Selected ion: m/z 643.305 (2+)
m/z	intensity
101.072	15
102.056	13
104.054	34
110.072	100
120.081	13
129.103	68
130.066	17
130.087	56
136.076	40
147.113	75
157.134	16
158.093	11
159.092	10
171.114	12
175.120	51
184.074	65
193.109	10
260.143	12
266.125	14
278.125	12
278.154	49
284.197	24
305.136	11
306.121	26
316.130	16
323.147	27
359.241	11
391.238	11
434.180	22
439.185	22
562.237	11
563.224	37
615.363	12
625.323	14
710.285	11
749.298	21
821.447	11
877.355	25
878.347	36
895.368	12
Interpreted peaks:
  147.113 y1
  278.154 y2
  391.238 y3
  323.147 b3
  895.368 b7
  129.103 y1-18
  130.087 y1-17
  260.143 y2-18
  305.136 b3-18
  306.121 b3-17
  434.180 b4-17
  562.237 b5-18
  563.224 b5-17
  749.298 b6-17
  877.355 b7-18
  878.347 b7-17
  439.185 b7-18^2
  101.072 a1
  158.093 a2
  266.125 internal HQ
  316.130 internal EW
  102.056 imm. E
  104.054 imm. M
  110.072 imm. H
  159.092 imm. W
Assignment: QGHQEWEIMK
Probability: 90%
Next best: none close
PTMs: none
Calculated mass: 1284.5921 Da
Intensity explained: 70%
Backbone bonds with an ion: 4 of 9
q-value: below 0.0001
Protein: Glycine cleavage system P protein (NCU02475, Q7SG89)
Position in protein: 146-155
Species: Neurospora crassa

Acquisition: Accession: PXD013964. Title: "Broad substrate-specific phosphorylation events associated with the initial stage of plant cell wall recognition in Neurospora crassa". Sample from Neurospora crassa. Experimental condition: strain: FGSC 2489; genotype: wild type; medium: Vogel's salts, pre-grown on 2% sucrose; treatment: D-xylose; dose: 2 mM; time: 2 minute. enzyme=trypsin. Tandem mass spectra were obtained on Q Exactive.